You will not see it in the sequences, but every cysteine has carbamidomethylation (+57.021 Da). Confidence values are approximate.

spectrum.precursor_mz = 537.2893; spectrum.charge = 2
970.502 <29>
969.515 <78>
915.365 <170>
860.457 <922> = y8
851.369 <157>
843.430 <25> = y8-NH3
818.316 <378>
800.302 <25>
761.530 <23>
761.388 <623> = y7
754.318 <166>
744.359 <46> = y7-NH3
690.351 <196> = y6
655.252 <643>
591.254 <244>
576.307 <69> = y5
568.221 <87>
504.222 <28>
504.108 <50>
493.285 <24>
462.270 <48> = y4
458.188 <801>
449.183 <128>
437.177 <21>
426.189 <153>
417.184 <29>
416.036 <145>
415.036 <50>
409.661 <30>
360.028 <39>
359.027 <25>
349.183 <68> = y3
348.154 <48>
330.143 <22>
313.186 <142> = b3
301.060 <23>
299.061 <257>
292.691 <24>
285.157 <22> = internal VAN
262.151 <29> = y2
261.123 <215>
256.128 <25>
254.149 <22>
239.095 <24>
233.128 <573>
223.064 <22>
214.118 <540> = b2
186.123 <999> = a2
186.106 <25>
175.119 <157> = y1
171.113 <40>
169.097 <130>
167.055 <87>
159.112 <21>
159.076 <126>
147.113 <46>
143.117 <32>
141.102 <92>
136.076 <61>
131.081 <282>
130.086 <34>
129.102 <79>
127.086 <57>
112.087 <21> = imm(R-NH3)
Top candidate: NVVANNLSSR (99%)
Modified residues: none; Precursor error: +1.4 ppm; Explained intensity: 40%; Bonds covered: 8 of 9; Taxon: Marchantia polymorpha; Neutral mass: 1072.564 Da; Order taken from the database: N1-V2
Likely also present: SAPYSM(ox)MDR (2+, m/z 537.22): b2 159.076, b3 256.128, y4 568.221, y5 655.252, y6 818.316, y7 915.365

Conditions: In terms of species, the sample is from Marchantia polymorpha. Experimental condition: run type: fraction series; material: thallus with rhizoids; pooled conditions: Tak-1, Tak-2, Mpfer-1, Mpmri-1; extract: strong cation exchange fractionation; fraction: SCX fraction 6. The proteins underwent trypsin digestion. These are HCD spectra acquired on Q Exactive Plus.